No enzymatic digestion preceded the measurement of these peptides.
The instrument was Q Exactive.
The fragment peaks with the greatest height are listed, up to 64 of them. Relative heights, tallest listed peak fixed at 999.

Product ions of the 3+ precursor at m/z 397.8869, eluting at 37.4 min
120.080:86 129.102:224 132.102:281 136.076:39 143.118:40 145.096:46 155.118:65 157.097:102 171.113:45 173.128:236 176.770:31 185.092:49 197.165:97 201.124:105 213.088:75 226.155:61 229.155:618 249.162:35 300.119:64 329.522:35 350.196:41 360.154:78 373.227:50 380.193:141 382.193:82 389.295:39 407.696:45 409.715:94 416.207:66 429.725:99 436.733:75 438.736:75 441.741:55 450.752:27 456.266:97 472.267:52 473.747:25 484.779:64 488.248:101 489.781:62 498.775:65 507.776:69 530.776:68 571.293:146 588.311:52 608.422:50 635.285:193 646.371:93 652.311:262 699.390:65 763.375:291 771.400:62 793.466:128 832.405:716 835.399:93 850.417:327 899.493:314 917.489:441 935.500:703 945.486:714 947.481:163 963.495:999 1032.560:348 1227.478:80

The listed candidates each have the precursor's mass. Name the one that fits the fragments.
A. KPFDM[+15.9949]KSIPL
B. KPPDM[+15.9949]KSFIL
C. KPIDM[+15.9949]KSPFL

A
Matching the b and y ions to the spectrum gives 11 for A, 4 for B and 3 for C.

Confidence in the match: 0.99
Peak identities: 963.495 [b8+]; 832.405 [b7-H2O+]; 945.486 [b8-H2O+]; 935.500 [a8+]; 229.155 [y2+]; 850.417 [b7+]; 899.493 [b8-CH4SO+]; 763.375 [b6+]; 132.102 [y1+]; 173.128 [internal SI-CO]; 635.285 [b5+]; 201.124 [internal SI]; 488.248 [b4+]; 120.080 [F immonium]; 382.193 [b6++]; 360.154 [internal PFD]; 530.776 [b9++]; 226.155 [b2+]; 373.227 [b3+]